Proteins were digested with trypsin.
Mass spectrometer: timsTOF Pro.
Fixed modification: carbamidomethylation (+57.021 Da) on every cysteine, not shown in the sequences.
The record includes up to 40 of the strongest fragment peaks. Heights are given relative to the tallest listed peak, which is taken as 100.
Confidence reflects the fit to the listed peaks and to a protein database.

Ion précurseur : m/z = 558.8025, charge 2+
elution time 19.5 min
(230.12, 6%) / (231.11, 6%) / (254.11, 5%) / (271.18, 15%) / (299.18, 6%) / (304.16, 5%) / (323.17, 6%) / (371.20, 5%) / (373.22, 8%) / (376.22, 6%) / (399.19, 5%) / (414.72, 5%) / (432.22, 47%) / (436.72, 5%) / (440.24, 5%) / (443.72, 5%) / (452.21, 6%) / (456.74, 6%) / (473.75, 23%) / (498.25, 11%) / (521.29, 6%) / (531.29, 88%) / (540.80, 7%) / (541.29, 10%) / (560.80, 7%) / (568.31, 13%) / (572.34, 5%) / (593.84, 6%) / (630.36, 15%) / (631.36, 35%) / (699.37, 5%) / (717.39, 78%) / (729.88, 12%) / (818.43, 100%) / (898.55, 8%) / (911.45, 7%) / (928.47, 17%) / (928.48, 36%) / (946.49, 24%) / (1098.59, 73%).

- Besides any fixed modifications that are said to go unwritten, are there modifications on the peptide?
  No, nothing to report.

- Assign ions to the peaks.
  y(2)	304.16
y(4)	432.22
y(5)	531.29
y(6)	630.36
y(7)	717.39
y(8)	818.43
y(9)	946.49
y(9)++	473.75
b(3)	299.18
y(7)-H2O	699.37
y(9)-H2O	928.48
y(10)-H2O++	521.29
b(6)-H2O	568.31
a(3)	271.18

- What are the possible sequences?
  GLQTSVVGAER - 99%